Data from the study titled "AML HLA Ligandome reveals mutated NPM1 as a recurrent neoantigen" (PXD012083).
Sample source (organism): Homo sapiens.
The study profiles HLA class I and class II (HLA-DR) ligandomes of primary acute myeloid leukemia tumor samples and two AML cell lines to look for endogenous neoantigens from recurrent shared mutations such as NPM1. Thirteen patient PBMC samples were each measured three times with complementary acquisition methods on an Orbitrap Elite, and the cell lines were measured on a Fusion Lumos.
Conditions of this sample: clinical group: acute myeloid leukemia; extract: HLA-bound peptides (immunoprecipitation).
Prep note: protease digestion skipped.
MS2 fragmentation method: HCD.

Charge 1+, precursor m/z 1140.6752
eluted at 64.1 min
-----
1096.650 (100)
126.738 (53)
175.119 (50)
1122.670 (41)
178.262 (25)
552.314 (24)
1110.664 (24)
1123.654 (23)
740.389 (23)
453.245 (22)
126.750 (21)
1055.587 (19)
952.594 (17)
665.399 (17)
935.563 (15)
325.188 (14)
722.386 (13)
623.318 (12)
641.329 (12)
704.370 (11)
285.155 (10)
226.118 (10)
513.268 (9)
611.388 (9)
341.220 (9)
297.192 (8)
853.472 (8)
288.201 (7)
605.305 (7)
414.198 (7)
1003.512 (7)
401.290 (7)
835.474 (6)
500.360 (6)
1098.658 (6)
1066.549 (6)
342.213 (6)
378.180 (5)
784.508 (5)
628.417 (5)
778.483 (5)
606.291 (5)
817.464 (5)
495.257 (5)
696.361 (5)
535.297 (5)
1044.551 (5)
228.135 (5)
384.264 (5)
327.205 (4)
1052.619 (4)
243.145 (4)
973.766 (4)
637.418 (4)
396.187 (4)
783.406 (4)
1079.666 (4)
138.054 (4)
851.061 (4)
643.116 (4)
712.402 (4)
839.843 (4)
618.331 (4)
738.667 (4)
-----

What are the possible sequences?
STPAGVQVILR
Estimated probability: 99%

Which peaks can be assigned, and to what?
175.119 y1, 288.201 y2, 401.290 y3, 500.360 y4, 628.417 y5, 784.508 y7, 952.594 y9, 414.198 b5, 513.268 b6, 641.329 b7, 740.389 b8, 853.472 b9, 611.388 y5-NH3, 935.563 y9-NH3, 396.187 b5-H2O, 495.257 b6-H2O, 623.318 b7-H2O, 722.386 b8-H2O, 835.474 b9-H2O, 712.402 a8, 1122.670 prec-H2O, 1123.654 prec-NH3, 226.118 internal PAG, 228.135 internal AGV, 285.155 internal GVQ, 325.188 internal PAGV, 327.205 internal VQV, 341.220 internal QVI, 453.245 internal PAGVQ, 552.314 internal PAGVQV

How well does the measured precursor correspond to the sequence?
Using the theoretical m/z of 1140.6735, one obtains an error of +1.5 ppm.